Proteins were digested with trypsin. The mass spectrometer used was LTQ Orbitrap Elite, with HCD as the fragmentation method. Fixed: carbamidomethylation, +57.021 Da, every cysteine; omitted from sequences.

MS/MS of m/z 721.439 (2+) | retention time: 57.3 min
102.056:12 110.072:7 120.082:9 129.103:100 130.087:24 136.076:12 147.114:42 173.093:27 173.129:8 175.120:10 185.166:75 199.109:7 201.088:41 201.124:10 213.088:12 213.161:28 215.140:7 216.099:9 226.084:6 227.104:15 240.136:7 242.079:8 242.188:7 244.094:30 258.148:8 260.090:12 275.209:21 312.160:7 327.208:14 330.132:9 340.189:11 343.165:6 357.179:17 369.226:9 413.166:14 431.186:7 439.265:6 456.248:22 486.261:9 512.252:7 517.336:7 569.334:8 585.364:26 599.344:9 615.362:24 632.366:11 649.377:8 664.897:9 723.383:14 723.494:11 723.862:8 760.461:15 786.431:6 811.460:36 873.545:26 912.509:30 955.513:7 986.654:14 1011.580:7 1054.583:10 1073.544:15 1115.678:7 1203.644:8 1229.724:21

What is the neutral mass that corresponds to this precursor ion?
1440.863 Da, the result of (m/z minus 1.00728) times 2.

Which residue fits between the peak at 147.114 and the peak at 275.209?
Observed difference: 128.095. Matching residue: lysine (K). Residue mass: 128.095.

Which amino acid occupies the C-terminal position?
Lysine (K)

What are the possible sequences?
LVNEILKDEIKK (high)

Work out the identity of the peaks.
ion	m/z
y1	147.11
y2	275.21
y4	517.34
y5	632.37
y6	760.46
y7	873.55
y9	1115.68
y10	1229.72
y10 2+	615.36
y11 2+	664.90
b2	213.16
b3	327.21
b4	456.25
b5	569.33
b9	1054.58
y1-H2O	129.10
y1-NH3	130.09
a2	185.17
int VNE	343.17
int NEI	357.18
int LKDE	486.26
immonium E	102.06
Probably mixed in: AEETVTPEPEIVK, charge 2, m/z 721.38; its peaks: b2 201.09, b3 330.13, y5 585.36, y7 811.46, y8 912.51, y9 1011.58